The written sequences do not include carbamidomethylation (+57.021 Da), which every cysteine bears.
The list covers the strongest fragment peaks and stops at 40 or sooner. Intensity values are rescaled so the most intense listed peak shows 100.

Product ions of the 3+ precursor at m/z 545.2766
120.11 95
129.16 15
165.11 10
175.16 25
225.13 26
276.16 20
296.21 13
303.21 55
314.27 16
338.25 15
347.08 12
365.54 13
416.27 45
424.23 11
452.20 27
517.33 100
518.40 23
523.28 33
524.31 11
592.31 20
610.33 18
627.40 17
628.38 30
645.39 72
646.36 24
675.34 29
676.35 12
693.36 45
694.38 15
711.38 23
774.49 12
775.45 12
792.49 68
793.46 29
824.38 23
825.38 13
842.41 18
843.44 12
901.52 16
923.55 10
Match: SHAGVASTMFQTLGAR
Probability correct: 0.99
Runners-up: none close
Formula: C69H112N22O22S
Monoisotopic mass: 1632.8042 Da
Mass error: +2.3 ppm
Explained intensity: 82%
Bond coverage: 12 of 15
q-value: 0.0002
Order not fixed by the main ion series: S1-H2, G4-V5, G14-A15
Assigned peaks:
immonium F 120.11
y1 175.16
b2 225.13
b3 296.21
y3 303.21
y4 416.27
a5 424.23
b5 452.20
y5 517.33
y5 13C 518.40
b6 523.28
b6 13C 524.31
b7 610.33
y6-H2O 627.40
y6-NH3 628.38
y6 645.39
y6 13C 646.36
b8-H2O 693.36
b8-H2O 13C 694.38
b8 711.38
y7-NH3 775.45
y7 792.49
y7 13C 793.46
b9-H2O 824.38
b9-H2O 13C 825.38
b9 842.41
b9 13C 843.44
y8 923.55

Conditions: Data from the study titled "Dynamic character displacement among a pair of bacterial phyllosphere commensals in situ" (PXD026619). The study's record names Rhizobium sp. Leaf68 and Sphingomonas sp. Leaf257. Proteins were digested with trypsin. Measured on Orbitrap Fusion (HCD). MS2 resolution: low (0.5 m/z tolerance).